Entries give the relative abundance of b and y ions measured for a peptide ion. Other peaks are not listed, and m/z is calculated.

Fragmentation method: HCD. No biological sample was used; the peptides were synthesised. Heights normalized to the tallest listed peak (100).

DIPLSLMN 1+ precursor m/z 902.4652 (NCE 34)
- 133.061;38 "y1+"
- 229.118;43 "b2+"
- 264.101;88 "y2+"
- 326.171;100 "b3+"
- 377.185;12 "y3+"
- 439.255;24 "b4+"
- 464.217;16 "y4+"
- 526.287;59 "b5+"
- 577.301;4 "y5+"
- 639.371;8 "b6+"
- 674.354;93 "y6+"

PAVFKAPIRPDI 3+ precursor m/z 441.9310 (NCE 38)
- 132.102;3 "y1+"
- 169.097;100 "b2+"
- 268.166;69 "b3+"
- 272.168;2 "b5++"
- 307.687;6 "b6++"
- 344.182;15 "y3+"
- 355.713;32 "y6++"
- 356.213;10 "b7++"
- 415.234;8 "b4+"
- 455.279;1 "y8++"
- 500.283;31 "y4+"
- 543.329;2 "b5+"
- 613.367;37 "y5+"
- 614.366;10 "b6+"
- 710.420;84 "y6+"
- 711.419;25 "b7+"
- 781.457;27 "y7+"
- 909.552;7 "y8+"
- 1056.620;4 "y9+"

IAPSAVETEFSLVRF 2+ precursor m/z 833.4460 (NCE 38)
- 166.086;1 "y1+"
- 185.128;20 "b2+"
- 282.181;2 "b3+"
- 322.187;27 "y2+"
- 369.213;4 "b4+"
- 421.256;13 "y3+"
- 440.250;5 "b5+"
- 534.340;12 "y4+"
- 539.319;2 "b6+"
- 621.372;32 "y5+"
- 741.385;4 "y13++"
- 768.440;47 "y6+"
- 897.483;29 "y7+"
- 998.531;73 "y8+"
- 1127.573;100 "y9+"
- 1226.642;53 "y10+"
- 1297.679;36 "y11+"
- 1384.711;48 "y12+"
- 1481.763;22 "y13+"
- 1552.801;2 "y14+"

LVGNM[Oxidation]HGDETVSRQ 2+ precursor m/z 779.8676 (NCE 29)
- 147.076;4 "y1+"
- 213.160;11 "b2+"
- 270.181;4 "b3+"
- 303.178;6 "y2+"
- 384.224;6 "b4+"
- 390.210;18 "y3+"
- 489.278;7 "y4+"
- 514.741;16 "y9++"
- 531.260;6 "b5+"
- 588.259;11 "y10++"
- 590.326;12 "y5+"
- 645.281;11 "y11++"
- 668.318;10 "b6+"
- 673.791;100 "y12++"
- 706.833;17 "b13++"
- 719.368;24 "y6+"
- 723.326;28 "y13++"
- 725.340;4 "b7+"
- 834.395;12 "y7+"
- 840.367;8 "b8+"
- 891.417;57 "y8+"
- 969.409;5 "b9+"
- 1028.476;39 "y9+"
- 1070.457;2 "b10+"
- 1169.526;4 "b11+"
- 1175.511;5 "y10+"
- 1256.558;2 "b12+"
- 1346.575;10 "y12+"